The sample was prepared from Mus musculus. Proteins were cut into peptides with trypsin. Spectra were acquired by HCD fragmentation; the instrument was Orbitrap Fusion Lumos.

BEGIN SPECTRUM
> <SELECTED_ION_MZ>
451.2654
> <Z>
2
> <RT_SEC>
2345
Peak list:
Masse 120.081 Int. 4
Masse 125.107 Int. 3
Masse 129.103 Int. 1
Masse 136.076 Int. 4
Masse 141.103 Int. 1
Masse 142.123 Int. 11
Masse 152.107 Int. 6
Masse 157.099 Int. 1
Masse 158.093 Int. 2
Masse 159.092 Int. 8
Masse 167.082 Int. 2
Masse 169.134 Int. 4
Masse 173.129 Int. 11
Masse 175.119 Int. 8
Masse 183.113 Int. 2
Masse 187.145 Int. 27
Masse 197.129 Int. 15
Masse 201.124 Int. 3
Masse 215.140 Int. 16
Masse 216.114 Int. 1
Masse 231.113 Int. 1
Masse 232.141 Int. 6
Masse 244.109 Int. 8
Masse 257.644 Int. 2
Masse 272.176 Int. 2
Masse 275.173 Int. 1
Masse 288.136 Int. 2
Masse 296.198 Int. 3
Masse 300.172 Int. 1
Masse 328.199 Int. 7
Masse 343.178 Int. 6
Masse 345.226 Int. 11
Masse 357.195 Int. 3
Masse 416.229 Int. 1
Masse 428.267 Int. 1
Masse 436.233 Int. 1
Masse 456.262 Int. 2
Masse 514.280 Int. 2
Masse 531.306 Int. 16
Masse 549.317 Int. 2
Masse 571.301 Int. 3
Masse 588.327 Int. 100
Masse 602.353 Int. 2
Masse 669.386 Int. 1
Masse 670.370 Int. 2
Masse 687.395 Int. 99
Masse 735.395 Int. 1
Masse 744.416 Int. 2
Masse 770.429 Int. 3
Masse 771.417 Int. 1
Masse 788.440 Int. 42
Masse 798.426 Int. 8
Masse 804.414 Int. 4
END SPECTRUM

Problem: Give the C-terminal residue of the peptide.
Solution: That is arginine (R).

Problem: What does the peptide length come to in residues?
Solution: It has 8 residues.

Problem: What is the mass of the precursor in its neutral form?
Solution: A neutral mass of 900.516 Da follows from (m/z − 1.00728) × 2.

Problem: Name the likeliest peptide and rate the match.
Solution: LTVGWLGR
Assignment confidence: confident, 99%

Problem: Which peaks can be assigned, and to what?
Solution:
- y1, 175.119
- y2, 232.141
- y3, 345.226
- y4, 531.306
- y5, 588.327
- y6, 687.395
- y7, 788.440
- b2, 215.140
- y1-NH3, 158.093
- y3-NH3, 328.199
- y4-NH3, 514.280
- y4-NH3^2, 257.644
- y5-NH3, 571.301
- y6-NH3, 670.370
- y7-H2O, 770.429
- y7-NH3, 771.417
- b2-H2O, 197.129
- b3-H2O, 296.198
- a2, 187.145
- int VG-CO, 129.103
- int VG, 157.099
- int TV-CO, 173.129
- int TV-H2O, 183.113
- int TV, 201.124
- int GW-CO, 216.114
- int GW, 244.109
- int WL-CO, 272.176
- int WL, 300.172
- int VGW, 343.178
- int GWL, 357.195
- int VGWL, 456.262
- W immonium, 159.092

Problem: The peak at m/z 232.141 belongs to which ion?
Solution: The ion at m/z 232.141 is y2, corresponding to the last 2 residues (GR), charge 1+.

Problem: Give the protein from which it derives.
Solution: Histidine ammonia-lyase (Hal, P35492), residues 22 to 29.